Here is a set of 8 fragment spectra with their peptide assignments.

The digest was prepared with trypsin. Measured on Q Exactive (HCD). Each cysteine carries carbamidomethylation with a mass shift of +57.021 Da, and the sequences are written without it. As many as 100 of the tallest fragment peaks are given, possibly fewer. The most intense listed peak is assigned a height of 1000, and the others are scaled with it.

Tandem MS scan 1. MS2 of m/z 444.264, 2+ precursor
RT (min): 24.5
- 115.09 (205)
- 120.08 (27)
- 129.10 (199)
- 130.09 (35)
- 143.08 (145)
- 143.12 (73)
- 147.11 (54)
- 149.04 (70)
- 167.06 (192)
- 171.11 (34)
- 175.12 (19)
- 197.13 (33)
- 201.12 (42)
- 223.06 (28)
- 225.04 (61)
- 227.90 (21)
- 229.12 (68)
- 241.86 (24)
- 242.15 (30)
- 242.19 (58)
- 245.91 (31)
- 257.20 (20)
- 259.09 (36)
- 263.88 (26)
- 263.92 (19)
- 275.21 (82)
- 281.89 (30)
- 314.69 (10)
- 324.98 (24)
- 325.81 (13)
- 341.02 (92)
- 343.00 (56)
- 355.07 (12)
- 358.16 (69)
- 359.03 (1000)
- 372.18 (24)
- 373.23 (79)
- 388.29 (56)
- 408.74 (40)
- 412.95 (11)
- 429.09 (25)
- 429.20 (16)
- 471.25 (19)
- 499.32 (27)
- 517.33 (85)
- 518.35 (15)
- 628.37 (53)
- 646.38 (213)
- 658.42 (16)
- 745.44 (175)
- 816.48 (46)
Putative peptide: AAVEELKK
Probability: 99%
Close rivals: -
Measured neutral mass: 886.513 Da
Marked peaks:
* 115.09 = a2
* 129.10 = y1-H2O
* 130.09 = y1-NH3
* 143.08 = b2
* 147.11 = y1
* 242.15 = b3
* 257.20 = y2-H2O
* 275.21 = y2
* 314.69 = y5-H2O(2+)
* 358.16 = internal-VEE
* 372.18 = internal-EEL
* 373.23 = y6(2+)
* 388.29 = y3
* 408.74 = y7(2+)
* 429.20 = internal-AVEE
* 471.25 = internal-VEEL
* 499.32 = y4-H2O
* 517.33 = y4
* 628.37 = y5-H2O
* 646.38 = y5
* 745.44 = y6
* 816.48 = y7

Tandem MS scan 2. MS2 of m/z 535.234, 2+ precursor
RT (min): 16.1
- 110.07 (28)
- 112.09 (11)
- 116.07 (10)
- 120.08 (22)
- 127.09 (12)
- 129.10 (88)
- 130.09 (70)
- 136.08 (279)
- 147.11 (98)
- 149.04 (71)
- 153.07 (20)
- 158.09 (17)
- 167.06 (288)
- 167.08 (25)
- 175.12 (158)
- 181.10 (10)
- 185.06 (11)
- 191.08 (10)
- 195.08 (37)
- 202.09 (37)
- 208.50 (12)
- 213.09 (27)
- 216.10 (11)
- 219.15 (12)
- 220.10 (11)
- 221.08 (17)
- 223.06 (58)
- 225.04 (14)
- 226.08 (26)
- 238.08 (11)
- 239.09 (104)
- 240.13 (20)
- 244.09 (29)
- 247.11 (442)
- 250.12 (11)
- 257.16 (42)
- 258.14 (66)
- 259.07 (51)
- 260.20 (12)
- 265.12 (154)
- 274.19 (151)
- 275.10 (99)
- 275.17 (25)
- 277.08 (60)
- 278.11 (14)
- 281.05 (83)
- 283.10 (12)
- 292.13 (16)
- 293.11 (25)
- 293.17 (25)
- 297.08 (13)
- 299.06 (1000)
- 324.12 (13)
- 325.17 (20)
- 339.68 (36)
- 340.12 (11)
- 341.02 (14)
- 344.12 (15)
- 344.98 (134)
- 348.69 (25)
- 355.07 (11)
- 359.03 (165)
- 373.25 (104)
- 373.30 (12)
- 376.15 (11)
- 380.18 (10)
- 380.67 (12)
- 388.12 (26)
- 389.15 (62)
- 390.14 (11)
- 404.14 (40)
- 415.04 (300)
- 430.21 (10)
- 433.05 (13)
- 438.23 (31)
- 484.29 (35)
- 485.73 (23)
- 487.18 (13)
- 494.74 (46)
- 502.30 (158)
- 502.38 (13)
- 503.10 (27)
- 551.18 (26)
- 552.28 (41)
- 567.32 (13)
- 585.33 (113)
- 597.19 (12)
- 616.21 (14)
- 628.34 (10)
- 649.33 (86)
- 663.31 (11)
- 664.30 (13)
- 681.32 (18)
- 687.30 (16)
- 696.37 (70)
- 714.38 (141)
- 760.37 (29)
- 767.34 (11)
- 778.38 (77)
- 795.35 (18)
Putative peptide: [Gln->pyro-Glu]-QYNENYQK
Probability: 99%
Close rivals: -
Measured neutral mass: 1068.453 Da
Marked peaks:
* 129.10 = y1-H2O
* 130.09 = y1-NH3
* 136.08 = Y immonium
* 147.11 = y1
* 247.11 = a2
* 257.16 = y2-H2O
* 258.14 = y2-NH3
* 275.10 = b2
* 275.17 = y2
* 389.15 = b3
* 438.23 = y3
* 552.28 = y4
* 663.31 = y5-H2O
* 664.30 = y5-NH3
* 681.32 = y5
* 795.35 = y6

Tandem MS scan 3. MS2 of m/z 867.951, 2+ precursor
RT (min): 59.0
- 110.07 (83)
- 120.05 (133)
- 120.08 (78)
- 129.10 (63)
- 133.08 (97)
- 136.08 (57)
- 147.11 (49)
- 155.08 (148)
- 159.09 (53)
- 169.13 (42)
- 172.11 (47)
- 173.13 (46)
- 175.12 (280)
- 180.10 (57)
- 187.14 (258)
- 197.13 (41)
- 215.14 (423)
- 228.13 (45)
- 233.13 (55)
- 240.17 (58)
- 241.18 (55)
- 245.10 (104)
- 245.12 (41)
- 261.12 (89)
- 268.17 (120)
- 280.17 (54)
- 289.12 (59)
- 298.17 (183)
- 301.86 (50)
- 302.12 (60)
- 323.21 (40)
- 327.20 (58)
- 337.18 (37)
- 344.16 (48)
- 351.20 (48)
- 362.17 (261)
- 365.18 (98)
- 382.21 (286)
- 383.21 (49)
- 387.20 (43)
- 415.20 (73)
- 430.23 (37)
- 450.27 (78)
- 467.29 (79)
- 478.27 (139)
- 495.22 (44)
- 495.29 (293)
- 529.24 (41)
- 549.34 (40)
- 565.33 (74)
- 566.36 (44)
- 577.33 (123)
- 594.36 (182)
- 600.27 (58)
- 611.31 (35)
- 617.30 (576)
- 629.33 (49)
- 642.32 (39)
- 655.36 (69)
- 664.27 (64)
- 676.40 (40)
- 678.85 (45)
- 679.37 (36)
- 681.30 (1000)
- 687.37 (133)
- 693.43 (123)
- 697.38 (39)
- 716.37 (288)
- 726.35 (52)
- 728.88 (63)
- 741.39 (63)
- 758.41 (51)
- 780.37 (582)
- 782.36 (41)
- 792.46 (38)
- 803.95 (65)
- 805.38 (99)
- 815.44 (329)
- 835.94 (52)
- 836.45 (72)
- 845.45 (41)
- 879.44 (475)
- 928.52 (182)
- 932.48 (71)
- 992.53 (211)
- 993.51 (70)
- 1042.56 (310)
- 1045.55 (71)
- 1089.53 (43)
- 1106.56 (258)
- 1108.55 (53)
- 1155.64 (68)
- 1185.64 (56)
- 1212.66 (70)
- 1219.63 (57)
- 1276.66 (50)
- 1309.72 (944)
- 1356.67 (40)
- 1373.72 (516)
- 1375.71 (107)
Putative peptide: TLM[Oxidation]PGLNLVVPFM[Oxidation]DR
Probability: 99%
Close rivals: -
Measured neutral mass: 1733.887 Da
Marked peaks:
* 120.08 = F immonium
* 175.12 = y1
* 187.14 = a2
* 197.13 = b2-H2O
* 215.14 = b2
* 268.17 = internal-PGL
* 298.17 = b3-CH4SO
* 302.12 = internal-M[Oxidation]PG
* 327.20 = internal-NLV
* 344.16 = b3-H2O
* 362.17 = b3
* 382.21 = internal-PGLN
* 415.20 = internal-LM[Oxidation]PG
* 495.29 = internal-PGLNL
* 565.33 = b6-CH4SO
* 594.36 = internal-PGLNLV
* 611.31 = b6-H2O
* 617.30 = y5-CH4SO
* 629.33 = b6
* 655.36 = y12-CH4SO(2+)
* 664.27 = y5-NH3
* 678.85 = y12-NH3(2+)
* 681.30 = y5
* 687.37 = y12(2+)
* 716.37 = y6-CH4SO
* 726.35 = b7-NH3
* 780.37 = y6
* 792.46 = b8-CH4SO
* 815.44 = y7-CH4SO
* 879.44 = y7
* 928.52 = y8-CH4SO
* 992.53 = y8
* 1042.56 = y9-CH4SO
* 1089.53 = y9-NH3
* 1106.56 = y9
* 1276.66 = y11
* 1309.72 = y12-CH4SO
* 1373.72 = y12

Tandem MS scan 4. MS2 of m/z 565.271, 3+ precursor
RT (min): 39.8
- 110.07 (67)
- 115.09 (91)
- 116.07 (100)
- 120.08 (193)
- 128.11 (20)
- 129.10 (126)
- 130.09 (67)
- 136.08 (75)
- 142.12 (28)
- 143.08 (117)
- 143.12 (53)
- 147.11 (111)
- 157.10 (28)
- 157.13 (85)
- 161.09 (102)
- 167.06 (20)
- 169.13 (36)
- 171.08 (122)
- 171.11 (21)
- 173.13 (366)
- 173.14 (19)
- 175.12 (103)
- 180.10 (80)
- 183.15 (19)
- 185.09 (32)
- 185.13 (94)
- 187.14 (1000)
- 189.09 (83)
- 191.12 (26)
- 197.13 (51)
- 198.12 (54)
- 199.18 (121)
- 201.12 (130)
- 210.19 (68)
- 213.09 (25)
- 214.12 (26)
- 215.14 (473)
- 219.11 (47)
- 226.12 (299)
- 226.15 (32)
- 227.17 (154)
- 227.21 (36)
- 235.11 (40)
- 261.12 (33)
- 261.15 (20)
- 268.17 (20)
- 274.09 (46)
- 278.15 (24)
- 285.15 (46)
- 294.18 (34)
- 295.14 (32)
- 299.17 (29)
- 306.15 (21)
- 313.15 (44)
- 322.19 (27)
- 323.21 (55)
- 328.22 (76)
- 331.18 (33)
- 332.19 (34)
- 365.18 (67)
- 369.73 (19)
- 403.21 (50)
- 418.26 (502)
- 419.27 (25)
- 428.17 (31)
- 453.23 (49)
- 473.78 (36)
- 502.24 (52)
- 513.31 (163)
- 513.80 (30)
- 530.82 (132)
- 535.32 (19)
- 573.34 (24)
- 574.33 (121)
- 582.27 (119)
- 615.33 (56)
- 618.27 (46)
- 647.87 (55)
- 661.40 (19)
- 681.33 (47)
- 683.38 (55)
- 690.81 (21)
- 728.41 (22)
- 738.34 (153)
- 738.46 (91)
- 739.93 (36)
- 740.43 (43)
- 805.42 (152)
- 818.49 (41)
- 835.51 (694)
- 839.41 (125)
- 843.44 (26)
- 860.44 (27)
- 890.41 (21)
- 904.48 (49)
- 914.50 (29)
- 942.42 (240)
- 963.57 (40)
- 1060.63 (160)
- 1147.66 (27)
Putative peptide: SLLM[Oxidation]ENM[Oxidation]DILHSMK
Probability: 90%
Close rivals: -
Measured neutral mass: 1692.791 Da
Marked peaks:
* 110.07 = H immonium
* 129.10 = y1-H2O
* 130.09 = y1-NH3
* 147.11 = y1
* 173.13 = a2
* 201.12 = b2
* 261.12 = y2-NH3
* 278.15 = y2
* 365.18 = y3
* 502.24 = y4
* 615.33 = y5
* 690.81 = y11(2+)
* 728.41 = y6
* 738.34 = y12-H2O(2+)
* 843.44 = y7

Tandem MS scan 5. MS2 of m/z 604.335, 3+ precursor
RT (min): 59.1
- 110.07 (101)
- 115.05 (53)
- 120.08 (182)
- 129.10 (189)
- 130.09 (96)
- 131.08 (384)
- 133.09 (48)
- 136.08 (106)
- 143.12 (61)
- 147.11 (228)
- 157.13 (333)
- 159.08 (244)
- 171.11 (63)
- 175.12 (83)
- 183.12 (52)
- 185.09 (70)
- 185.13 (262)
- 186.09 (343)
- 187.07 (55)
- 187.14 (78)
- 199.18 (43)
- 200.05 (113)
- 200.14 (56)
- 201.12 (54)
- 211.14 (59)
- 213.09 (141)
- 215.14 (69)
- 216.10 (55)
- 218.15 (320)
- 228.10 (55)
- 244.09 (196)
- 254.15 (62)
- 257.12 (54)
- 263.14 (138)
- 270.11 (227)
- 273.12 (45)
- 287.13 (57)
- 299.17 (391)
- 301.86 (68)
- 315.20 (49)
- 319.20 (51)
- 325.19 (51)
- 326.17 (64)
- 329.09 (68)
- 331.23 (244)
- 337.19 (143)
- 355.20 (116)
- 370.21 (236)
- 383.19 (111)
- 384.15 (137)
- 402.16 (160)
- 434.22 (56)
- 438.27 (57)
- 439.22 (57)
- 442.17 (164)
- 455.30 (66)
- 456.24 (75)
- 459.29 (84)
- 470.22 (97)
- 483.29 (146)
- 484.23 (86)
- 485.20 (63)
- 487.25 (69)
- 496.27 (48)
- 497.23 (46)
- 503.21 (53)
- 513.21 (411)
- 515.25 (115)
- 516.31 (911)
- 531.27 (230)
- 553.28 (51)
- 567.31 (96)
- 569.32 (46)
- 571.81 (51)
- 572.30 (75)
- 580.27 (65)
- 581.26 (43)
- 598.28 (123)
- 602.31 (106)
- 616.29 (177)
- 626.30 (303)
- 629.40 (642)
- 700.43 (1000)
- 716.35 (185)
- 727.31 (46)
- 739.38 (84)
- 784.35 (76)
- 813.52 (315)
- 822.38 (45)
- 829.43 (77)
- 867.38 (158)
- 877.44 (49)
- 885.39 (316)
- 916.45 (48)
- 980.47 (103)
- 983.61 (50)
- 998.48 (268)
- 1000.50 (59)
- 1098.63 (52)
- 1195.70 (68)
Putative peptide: SAGGEITPDGLLAIGQIAK
Probability: 99%
Close rivals: -
Measured neutral mass: 1809.983 Da
Marked peaks:
* 115.05 = internal-GG
* 129.10 = y1-H2O
* 130.09 = y1-NH3
* 131.08 = a2
* 143.12 = internal-GL-CO
* 147.11 = y1
* 157.13 = internal-LA-CO
* 159.08 = b2
* 171.11 = internal-GL
* 185.09 = internal-PD-CO
* 185.13 = internal-LA
* 186.09 = internal-GQ
* 187.07 = internal-GE
* 187.14 = internal-IT-CO
* 200.14 = y2-H2O
* 201.12 = y2-NH3
* 213.09 = internal-PD
* 215.14 = internal-IT
* 216.10 = b3
* 218.15 = y2
* 244.09 = internal-GGE
* 270.11 = internal-PDG
* 273.12 = b4
* 299.17 = internal-IGQ
* 315.20 = y6(2+)
* 331.23 = y3
* 370.21 = internal-AIGQ
* 383.19 = internal-PDGL
* 384.15 = b5-H2O
* 402.16 = b5
* 455.30 = y9-NH3(2+)
* 459.29 = y4
* 487.25 = a6
* 497.23 = b6-H2O
* 515.25 = b6
* 516.31 = y5
* 567.31 = internal-PDGLLA
* 598.28 = b7-H2O
* 616.29 = b7
* 629.40 = y6
* 700.43 = y7
* 813.52 = y8
* 867.38 = b10-H2O
* 885.39 = b10
* 980.47 = b11-H2O
* 998.48 = b11
* 1195.70 = y12

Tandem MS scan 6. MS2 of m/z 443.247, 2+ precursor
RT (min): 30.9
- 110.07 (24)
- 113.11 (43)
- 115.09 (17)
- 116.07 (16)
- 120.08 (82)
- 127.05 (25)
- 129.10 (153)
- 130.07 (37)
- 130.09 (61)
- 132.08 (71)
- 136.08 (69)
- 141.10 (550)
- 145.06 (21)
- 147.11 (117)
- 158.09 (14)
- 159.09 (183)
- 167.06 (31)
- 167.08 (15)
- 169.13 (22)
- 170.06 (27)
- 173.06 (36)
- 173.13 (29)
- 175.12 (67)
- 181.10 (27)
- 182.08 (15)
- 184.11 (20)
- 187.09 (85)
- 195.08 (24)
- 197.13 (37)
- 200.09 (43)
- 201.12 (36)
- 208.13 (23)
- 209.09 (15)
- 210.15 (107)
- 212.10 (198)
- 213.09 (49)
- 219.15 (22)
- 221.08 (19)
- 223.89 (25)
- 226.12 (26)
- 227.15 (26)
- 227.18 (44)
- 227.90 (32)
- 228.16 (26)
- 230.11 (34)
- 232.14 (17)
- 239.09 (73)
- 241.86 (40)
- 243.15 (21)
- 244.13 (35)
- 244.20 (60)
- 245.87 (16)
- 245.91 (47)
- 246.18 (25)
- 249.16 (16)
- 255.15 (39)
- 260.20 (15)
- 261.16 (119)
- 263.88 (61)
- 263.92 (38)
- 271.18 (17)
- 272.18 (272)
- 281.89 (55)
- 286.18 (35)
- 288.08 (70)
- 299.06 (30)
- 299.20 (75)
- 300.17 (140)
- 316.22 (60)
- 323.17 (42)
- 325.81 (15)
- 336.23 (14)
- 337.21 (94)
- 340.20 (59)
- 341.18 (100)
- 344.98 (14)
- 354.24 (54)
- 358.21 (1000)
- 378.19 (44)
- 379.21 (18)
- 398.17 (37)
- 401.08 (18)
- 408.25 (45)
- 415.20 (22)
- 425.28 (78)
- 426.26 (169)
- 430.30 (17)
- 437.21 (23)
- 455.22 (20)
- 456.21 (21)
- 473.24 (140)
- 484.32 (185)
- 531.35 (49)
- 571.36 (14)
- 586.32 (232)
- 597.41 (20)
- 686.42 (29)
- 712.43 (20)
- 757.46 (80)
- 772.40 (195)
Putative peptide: IWLDPNK
Probability: 99%
Close rivals: -
Measured neutral mass: 884.479 Da
Marked peaks:
* 129.10 = y1-H2O
* 130.09 = y1-NH3
* 147.11 = y1
* 159.09 = W immonium
* 243.15 = y2-H2O
* 244.13 = y2-NH3
* 261.16 = y2
* 272.18 = a2
* 300.17 = b2
* 340.20 = y3-H2O
* 341.18 = y3-NH3
* 358.21 = y3
* 378.19 = y6-NH3(2+)
* 415.20 = internal-WLD
* 455.22 = y4-H2O
* 456.21 = y4-NH3
* 473.24 = y4
* 586.32 = y5
* 772.40 = y6

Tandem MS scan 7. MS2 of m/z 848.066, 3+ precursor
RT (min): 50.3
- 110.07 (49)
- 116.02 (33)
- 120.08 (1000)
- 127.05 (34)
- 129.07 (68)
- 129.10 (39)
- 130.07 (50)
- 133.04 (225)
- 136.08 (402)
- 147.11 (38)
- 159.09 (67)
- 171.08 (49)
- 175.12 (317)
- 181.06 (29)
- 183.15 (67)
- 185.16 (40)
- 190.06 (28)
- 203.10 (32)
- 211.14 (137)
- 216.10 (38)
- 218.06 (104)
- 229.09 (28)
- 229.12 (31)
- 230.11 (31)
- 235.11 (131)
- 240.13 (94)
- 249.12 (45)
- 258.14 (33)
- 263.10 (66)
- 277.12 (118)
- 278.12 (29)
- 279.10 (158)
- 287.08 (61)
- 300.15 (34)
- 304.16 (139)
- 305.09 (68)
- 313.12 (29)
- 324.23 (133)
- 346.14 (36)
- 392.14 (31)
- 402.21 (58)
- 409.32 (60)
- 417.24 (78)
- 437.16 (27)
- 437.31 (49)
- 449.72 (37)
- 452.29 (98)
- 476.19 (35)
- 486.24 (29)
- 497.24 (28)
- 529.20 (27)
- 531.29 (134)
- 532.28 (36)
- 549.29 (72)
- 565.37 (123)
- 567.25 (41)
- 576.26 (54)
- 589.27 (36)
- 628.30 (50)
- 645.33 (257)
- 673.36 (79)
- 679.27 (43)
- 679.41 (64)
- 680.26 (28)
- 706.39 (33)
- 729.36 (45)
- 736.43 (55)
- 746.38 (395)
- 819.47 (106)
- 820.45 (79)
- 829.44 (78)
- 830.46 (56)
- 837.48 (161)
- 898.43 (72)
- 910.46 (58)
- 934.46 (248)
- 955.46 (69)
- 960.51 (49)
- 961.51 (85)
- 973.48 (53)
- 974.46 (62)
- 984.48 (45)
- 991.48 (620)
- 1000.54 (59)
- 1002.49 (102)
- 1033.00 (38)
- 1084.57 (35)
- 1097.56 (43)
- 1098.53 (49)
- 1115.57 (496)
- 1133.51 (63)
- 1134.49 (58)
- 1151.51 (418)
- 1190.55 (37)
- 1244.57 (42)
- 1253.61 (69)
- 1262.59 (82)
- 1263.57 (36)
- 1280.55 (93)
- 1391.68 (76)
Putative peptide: IPLLQNGTYDFECGSTTNNLER
Probability: 99%
Close rivals: -
Measured neutral mass: 2541.176 Da
Marked peaks:
* 120.08 = F immonium
* 133.04 = C(cam) immonium
* 136.08 = Y immonium
* 175.12 = y1
* 183.15 = a2
* 190.06 = internal-CG-CO
* 203.10 = internal-TT
* 211.14 = b2
* 216.10 = internal-TN
* 218.06 = internal-CG
* 229.09 = internal-NN
* 235.11 = internal-DF-CO
* 249.12 = internal-FE-CO
* 263.10 = internal-DF
* 277.12 = internal-FE
* 279.10 = internal-YD
* 287.08 = internal-CGS-H2O
* 304.16 = y2
* 305.09 = internal-CGS
* 324.23 = b3
* 392.14 = internal-DFE
* 409.32 = a4
* 417.24 = y3
* 437.31 = b4
* 452.29 = internal-PLLQ
* 531.29 = y4
* 565.37 = b5
* 567.25 = y10-H2O(2+)
* 576.26 = y10(2+)
* 628.30 = y5-NH3
* 645.33 = y5
* 679.41 = b6
* 729.36 = y6-NH3
* 736.43 = b7
* 746.38 = y6
* 819.47 = b8-H2O
* 820.45 = b8-NH3
* 837.48 = b8
* 934.46 = y8
* 973.48 = y9-H2O
* 974.46 = y9-NH3
* 991.48 = y9
* 1000.54 = b9
* 1097.56 = b10-H2O
* 1098.53 = b10-NH3
* 1115.57 = b10
* 1133.51 = y10-H2O
* 1134.49 = y10-NH3
* 1151.51 = y10
* 1280.55 = y11
* 1391.68 = b12

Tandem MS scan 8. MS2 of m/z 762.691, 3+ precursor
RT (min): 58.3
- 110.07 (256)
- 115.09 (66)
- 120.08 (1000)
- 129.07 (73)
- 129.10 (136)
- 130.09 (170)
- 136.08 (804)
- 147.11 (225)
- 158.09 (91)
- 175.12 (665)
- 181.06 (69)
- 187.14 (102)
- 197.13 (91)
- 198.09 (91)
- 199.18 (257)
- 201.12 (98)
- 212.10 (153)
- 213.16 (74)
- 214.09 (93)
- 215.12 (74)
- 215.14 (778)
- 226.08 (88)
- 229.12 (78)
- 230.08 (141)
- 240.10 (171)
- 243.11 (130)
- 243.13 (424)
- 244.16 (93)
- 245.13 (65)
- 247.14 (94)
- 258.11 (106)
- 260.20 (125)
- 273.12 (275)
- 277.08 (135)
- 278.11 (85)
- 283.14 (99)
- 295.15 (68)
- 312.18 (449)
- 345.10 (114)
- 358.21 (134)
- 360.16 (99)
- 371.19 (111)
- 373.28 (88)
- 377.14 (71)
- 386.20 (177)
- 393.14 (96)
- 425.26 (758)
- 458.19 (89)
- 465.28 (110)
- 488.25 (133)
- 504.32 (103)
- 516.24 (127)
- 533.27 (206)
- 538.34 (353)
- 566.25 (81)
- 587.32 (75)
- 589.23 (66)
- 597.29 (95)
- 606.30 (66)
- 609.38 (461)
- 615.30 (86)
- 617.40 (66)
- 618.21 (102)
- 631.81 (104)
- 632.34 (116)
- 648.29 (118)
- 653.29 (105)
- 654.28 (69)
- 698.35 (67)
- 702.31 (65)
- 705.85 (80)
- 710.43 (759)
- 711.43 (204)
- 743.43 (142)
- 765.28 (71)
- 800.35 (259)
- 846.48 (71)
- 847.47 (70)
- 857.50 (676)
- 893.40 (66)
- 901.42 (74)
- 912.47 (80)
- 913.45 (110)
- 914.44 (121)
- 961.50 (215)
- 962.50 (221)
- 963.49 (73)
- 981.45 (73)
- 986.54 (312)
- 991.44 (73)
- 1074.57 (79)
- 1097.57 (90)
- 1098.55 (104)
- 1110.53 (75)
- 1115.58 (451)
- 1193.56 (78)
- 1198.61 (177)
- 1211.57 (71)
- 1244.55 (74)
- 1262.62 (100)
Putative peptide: LEQNYDNFM[Oxidation]EEFTAILHR
Probability: 99%
Close rivals: -
Measured neutral mass: 2285.051 Da
Marked peaks:
* 110.07 = H immonium
* 120.08 = F immonium
* 136.08 = Y immonium
* 158.09 = y1-NH3
* 175.12 = y1
* 215.14 = a2
* 230.08 = internal-DN
* 240.10 = internal-EQ-H2O
* 243.11 = internal-QN
* 243.13 = b2
* 258.11 = internal-EQ
* 277.08 = internal-M[Oxidation]E
* 278.11 = internal-NY
* 295.15 = y2-NH3
* 312.18 = y2
* 371.19 = b3
* 393.14 = internal-NYD
* 425.26 = y3
* 538.34 = y4
* 609.38 = y5
* 631.81 = y10(2+)
* 648.29 = b5
* 710.43 = y6
* 857.50 = y7
* 901.42 = y14(2+)
* 986.54 = y8
* 1097.57 = y9-H2O
* 1098.55 = y9-NH3
* 1115.58 = y9
* 1262.62 = y10